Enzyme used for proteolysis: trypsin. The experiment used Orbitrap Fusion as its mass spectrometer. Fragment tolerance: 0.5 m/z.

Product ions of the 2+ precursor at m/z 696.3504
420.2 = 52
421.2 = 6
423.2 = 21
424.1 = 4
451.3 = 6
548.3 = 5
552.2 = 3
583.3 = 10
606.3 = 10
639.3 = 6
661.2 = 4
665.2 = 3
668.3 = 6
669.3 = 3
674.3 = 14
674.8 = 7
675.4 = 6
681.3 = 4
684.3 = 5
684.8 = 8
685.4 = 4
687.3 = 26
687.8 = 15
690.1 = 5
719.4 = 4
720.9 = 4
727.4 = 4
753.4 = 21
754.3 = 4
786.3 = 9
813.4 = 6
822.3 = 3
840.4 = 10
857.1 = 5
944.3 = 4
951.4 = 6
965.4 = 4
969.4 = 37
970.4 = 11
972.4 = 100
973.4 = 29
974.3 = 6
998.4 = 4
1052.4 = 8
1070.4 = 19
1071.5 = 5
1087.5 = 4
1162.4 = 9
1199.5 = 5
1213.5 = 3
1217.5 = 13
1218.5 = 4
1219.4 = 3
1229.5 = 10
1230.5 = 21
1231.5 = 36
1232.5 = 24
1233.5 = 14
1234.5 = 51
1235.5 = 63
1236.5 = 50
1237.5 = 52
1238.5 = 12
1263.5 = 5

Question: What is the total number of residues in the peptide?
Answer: Residues: 8.

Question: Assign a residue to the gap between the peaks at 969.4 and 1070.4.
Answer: A gap of 101.0 fits threonine (T), residue mass 101.0.

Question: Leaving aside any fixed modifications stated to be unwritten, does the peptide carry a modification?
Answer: Modified: yes (a TMTpro tag on the N-terminus).

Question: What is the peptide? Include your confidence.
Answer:
1) (tmtpro)-DWFSETFR, probability 99%

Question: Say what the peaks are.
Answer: 972.4 y7, 420.2 b1, 969.4 b5, 973.4 y7 iso1, 687.3 prec-H2O++, 423.2 y3, 753.4 b3, 1070.4 b6, 1217.5 b7, 970.4 b5 iso1, 840.4 b4, 606.3 b2, 786.3 y6, 1052.4 b6-H2O, 639.3 y5, 421.2 b1 iso1, 951.4 b5-H2O, 1199.5 b7-H2O, 1071.5 b6 iso1, 1218.5 b7 iso1, 424.1 y3 iso1, 754.3 b3 iso1, 552.2 y4, 822.3 b4-H2O

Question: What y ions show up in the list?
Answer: y3, y4, y5, y6 and y7.

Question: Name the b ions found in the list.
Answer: b1, b2, b3, b4, b5, b6 and b7.